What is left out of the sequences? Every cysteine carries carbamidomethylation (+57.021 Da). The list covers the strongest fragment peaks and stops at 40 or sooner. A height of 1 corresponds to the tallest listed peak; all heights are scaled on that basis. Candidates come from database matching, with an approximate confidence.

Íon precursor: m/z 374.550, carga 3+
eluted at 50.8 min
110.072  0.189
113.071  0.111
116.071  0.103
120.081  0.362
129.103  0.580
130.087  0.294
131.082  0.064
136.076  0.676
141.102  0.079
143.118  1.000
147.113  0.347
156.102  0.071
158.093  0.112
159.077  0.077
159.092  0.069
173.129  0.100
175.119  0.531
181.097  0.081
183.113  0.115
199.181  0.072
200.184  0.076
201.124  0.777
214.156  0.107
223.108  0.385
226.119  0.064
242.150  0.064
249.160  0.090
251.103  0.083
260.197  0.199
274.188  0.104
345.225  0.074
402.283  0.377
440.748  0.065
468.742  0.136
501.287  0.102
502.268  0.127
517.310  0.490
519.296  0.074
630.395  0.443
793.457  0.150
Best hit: ITNYVVERK
Probability correct: 0.90
Next best: none in contention
Modified residues: none
Bond coverage: 3 of 8
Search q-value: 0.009
Precursor neutral mass: 1120.628 Da
Order taken from the database: I1-N3, V5-R8
Peak labels: 147.11 -> y(1), 630.40 -> y(5), 793.46 -> y(6), 129.10 -> y(1)-H2O, 130.09 -> y(1)-NH3, 136.08 -> Y immonium

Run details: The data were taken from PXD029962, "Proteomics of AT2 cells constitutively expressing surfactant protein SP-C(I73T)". In terms of species, the sample is from Mus musculus. AT2 cells isolated, proteins extracted by MPLEx, reduced, alkylated, trypsin digested, C18 desalted; nanoLC (70 cm C18) on Q Exactive HF-X, data-dependent HCD, label-free. The sample: strain: C57BL/6J; material: isolated lung alveolar type 2 cells; genotype: wild type (WT/CreERT). The peptides result from digestion with trypsin. Fragmented by HCD.